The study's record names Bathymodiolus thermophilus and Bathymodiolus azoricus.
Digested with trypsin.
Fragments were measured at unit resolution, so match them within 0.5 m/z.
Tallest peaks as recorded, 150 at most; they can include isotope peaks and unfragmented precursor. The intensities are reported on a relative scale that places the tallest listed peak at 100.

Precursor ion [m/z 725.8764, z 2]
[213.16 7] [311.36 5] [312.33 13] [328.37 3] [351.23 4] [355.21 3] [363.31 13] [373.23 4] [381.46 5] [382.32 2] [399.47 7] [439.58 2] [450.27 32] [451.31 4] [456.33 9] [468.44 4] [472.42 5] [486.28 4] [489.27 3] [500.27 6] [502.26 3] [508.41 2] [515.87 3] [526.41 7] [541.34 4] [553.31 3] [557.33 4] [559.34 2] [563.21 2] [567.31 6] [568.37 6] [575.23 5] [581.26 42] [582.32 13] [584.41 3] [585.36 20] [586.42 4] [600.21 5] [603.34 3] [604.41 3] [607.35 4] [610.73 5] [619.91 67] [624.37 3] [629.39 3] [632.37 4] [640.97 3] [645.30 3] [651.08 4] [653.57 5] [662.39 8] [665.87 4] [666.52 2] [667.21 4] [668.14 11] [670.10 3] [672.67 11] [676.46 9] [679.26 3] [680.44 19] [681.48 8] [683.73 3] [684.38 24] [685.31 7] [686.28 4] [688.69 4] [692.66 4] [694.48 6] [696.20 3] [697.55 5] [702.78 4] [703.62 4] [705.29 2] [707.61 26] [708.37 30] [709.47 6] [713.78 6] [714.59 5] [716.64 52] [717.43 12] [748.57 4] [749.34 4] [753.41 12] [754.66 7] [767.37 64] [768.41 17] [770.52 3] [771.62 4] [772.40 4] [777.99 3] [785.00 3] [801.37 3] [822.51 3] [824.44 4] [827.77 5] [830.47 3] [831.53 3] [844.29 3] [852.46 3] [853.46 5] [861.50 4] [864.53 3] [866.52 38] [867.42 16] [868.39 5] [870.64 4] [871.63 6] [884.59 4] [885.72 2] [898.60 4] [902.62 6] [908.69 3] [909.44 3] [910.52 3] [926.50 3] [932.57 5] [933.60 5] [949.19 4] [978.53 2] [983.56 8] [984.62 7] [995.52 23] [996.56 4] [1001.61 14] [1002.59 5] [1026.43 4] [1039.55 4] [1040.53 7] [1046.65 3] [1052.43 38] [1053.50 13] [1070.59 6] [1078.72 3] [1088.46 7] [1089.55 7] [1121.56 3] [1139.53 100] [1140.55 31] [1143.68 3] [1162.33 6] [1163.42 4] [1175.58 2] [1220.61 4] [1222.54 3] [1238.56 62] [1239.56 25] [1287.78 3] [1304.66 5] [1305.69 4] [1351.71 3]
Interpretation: VLVSGEVSVMSSEK
Conf.: almost certain
PTMs: none; Chemical formula: C61H107N15O23S; Bond coverage: 13 of 13; Observed mass: 1449.738 Da
What each peak is:
363.31 → y3 +SEK
450.27 → y4 +S
581.26 → y5 +M
680.44 → y6 +V
767.37 → y7 +S
866.52 → y8 +V
995.52 → y9 +E
1052.43 → y10 +G
1139.53 → y11 +S
1238.56 → y12 +V
619.91 → y12++
1351.71 → y13 +L
676.46 → y13++
213.16 → b2 +VL
312.33 → b3 +V
456.33 → b5 +SG
585.36 → b6 +E
684.38 → b7 +V
1001.61 → b10 +SVM
1175.58 → b12 +SS
1304.66 → b13 +E
662.39 → y6-H2O
978.53 → y9-NH3
1121.56 → y11-H2O
1220.61 → y12-H2O
567.31 → b6-H2O
666.52 → b7-H2O
753.41 → b8-H2O
983.56 → b10-H2O
1070.59 → b11-H2O
557.33 → a6
716.64 → p-H2O++
451.31 → y4 isotope
582.32 → y5 isotope
586.42 → b6 isotope
681.48 → y6 isotope
685.31 → b7 isotope
768.41 → y7 isotope
867.42 → y8 isotope
996.56 → y9 isotope
1002.59 → b10 isotope
1053.50 → y10 isotope
1140.55 → y11 isotope
1239.56 → y12 isotope
1305.69 → b13 isotope